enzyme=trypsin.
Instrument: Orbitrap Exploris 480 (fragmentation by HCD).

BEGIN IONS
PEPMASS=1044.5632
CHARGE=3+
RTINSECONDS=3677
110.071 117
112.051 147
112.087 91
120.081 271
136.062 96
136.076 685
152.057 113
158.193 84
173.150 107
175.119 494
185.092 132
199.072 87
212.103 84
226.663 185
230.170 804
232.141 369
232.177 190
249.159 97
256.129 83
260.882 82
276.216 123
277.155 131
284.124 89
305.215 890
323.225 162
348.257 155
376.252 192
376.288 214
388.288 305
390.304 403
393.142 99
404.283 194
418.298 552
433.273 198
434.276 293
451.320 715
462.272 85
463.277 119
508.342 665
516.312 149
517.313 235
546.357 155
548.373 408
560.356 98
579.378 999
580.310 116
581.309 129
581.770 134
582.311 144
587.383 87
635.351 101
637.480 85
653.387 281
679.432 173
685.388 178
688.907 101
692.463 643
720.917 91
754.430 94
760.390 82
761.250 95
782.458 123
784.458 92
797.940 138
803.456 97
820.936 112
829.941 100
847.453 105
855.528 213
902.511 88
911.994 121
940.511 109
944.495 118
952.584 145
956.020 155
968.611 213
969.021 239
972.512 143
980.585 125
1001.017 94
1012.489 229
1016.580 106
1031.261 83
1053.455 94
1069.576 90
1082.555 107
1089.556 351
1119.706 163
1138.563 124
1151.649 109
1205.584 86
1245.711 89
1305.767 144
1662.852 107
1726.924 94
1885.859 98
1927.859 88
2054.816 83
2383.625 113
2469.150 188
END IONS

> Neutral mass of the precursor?
3130.668 Da, obtained as 3 × (m/z − 1.00728).

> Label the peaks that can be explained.
Imm-Y 136.076, cleaved tag 305.215, a1 390.304, internal DGGY 393.142, b1 418.298, y1 451.320, y2 508.342, y3 579.378, b7(2+) 685.388, y4 692.463, b10-18(2+) 820.936, b10(2+) 829.941, y5 855.528, y6 968.611, b13(2+) 972.512, b14(2+) 1001.017, b15(2+) 1082.555, b5-64 1119.706, y9 1245.711, b7-64 1305.767

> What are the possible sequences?
[TMTpro]-IM[Oxidation]K[TMTpro]GEADAMSLDGGYLYIAGK[TMTpro], probability 98%

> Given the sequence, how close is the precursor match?
The m/z should be 1044.5694 in theory, so the error is -6.0 ppm.